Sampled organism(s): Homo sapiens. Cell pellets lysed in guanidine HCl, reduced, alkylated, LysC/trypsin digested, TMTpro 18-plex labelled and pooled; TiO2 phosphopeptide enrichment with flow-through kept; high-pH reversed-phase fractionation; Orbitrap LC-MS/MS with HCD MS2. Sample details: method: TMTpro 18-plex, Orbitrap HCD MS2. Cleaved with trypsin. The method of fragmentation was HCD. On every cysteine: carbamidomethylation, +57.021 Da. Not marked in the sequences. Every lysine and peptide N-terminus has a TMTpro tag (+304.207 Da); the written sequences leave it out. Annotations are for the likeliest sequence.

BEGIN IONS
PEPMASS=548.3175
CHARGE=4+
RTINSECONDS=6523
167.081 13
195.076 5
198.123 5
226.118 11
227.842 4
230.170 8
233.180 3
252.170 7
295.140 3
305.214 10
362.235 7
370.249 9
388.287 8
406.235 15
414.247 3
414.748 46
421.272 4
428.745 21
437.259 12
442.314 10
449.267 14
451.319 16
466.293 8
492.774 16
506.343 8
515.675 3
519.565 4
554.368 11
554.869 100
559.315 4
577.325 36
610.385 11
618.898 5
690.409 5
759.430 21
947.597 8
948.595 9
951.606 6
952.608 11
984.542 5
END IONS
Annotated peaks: 198.123 [internal PQ-CO]; 226.118 [internal PQ]; 305.214 [cleaved tag]; 362.235 [b1]; 370.249 [y4+++]; 421.272 [a2]; 442.314 [y2++]; 449.267 [b2]; 451.319 [y1]; 506.343 [y3++]; 554.869 [y4++]; 559.315 [b3-H2O]; 577.325 [b3]; 610.385 [y5-NH3++]; 618.898 [y5++]; 690.409 [b4]; 759.430 [b5-H3PO4]; 984.542 [b7-H3PO4]
Possible peptides:
  GSQLS(ph)PQPQKK 0.99
Modifications: phosphorylation on S5 | Theoretical neutral mass: 2189.2391 Da | Intensity explained: 56% | Bonds covered: 9 of 10 | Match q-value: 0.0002 | Protein match: Alpha-protein kinase 3 (ALPK3, Q96L96) | Location: 1649-1659 | Taxon: Homo sapiens | Neutral mass: 2189.241 Da